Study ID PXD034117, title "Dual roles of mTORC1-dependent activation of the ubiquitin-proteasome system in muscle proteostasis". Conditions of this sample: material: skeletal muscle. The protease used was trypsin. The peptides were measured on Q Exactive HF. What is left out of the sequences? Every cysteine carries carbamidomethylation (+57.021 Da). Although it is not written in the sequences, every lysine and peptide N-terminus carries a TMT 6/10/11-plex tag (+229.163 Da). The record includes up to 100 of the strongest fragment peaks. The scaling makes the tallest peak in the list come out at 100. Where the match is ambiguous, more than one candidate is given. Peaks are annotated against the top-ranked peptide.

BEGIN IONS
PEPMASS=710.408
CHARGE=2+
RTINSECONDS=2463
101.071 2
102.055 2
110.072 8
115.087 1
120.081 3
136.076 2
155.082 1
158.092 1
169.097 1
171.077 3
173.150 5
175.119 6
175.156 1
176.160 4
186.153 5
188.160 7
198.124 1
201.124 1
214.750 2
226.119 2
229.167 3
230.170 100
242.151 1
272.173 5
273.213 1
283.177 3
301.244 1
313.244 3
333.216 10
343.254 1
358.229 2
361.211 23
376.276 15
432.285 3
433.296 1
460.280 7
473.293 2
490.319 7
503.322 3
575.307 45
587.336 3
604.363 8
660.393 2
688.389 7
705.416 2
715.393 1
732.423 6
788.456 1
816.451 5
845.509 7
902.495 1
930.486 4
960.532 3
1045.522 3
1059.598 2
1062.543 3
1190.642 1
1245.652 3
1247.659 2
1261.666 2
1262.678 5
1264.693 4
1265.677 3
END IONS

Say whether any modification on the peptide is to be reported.
No.

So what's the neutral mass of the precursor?
The value is 1418.801 Da, the product of (m/z − 1.00728) and 2.

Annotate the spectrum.
376.276 y1, 490.319 y2, 604.363 y3, 732.423 y4, 845.509 y5, 960.532 y6, 1059.598 y7, 361.211 b1, 460.280 b2, 575.307 b3, 688.389 b4, 816.451 b5, 930.486 b6, 473.293 y2-NH3, 587.336 y3-NH3, 715.393 y4-NH3, 333.216 a1, 432.285 a2, 660.393 a4, 788.456 a5, 902.495 a6, 242.151 LQ internal, 101.071 imm(Q), 230.170 whole tag

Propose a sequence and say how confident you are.
MVDLQNNK
P(correct): 0.99

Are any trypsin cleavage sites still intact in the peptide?
No site was missed.

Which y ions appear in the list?
y1, y2, y3, y4, y5, y6 and y7.

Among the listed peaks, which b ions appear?
b1, b2, b3, b4, b5 and b6.

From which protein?
Asporin (Aspn, Q99MQ4), residues 99 to 106.